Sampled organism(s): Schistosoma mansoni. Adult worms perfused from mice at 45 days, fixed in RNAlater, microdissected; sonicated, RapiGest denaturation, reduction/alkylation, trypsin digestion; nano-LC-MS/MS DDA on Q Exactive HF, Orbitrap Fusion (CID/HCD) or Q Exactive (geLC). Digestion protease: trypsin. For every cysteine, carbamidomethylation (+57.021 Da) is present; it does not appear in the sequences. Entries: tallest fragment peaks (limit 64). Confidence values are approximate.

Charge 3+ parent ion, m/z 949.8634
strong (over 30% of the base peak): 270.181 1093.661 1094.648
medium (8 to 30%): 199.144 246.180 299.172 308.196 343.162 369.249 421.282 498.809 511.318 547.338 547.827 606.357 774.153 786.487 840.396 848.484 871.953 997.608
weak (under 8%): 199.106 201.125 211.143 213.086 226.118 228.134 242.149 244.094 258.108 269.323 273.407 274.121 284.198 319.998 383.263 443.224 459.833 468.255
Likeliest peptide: VVAVIGAVVDVQFDDNLPPILNALEVK, strong, 90%
Formula: C131H215N31O39 | Calculated mass: 2846.5793 Da | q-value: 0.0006 | Taxon: Schistosoma mansoni | Residues whose order the peaks leave open: I5-L17, P19-E25, V26-K27
Fragment annotation:
246.180 y(2)+
498.809 y(9)++
1093.661 y(10)+
547.338 y(10)++
199.144 b(2)+
270.181 b(3)+
369.249 b(4)+
211.143 int(LP)
228.134 int(VQ)
242.149 int(IGA)
284.198 int(AVI)
299.172 int(LNA)
308.196 int(LPP)
343.162 int(DVQ)
383.263 int(VAVI)
421.282 int(LPPI)
606.357 int(PPILNA)